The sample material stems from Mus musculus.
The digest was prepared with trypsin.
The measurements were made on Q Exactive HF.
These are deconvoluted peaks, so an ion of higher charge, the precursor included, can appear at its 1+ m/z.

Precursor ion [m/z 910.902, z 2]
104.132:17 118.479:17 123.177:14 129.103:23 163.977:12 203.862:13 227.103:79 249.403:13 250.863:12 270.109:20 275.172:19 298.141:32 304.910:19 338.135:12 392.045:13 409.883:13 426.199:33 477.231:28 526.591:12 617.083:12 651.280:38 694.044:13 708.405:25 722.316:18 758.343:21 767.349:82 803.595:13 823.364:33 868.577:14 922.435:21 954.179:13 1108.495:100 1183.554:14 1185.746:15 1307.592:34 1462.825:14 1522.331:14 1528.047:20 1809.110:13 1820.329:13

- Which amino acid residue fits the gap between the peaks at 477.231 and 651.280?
  Observed 174.049, residue mass 174.046, matched to cysteine (C) with propionamide.

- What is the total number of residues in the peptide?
  17 amino acid residues.

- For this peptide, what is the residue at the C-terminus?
  That is lysine (K).

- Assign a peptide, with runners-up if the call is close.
  ASEPEAQGEVTAC(+71.04)SDQK
Assignment confidence: 90%

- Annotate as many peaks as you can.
  y1-H2O 129.103; int EP 227.103; b3-H2O 270.109; y2 275.172; int PEA 298.141; int PEAQ 426.199; y4 477.231; y5 651.280; y6 722.316; y14-H2O++ 758.343; y14++ 767.349; y7 823.364; y8 922.435; y10 1108.495; y12 1307.592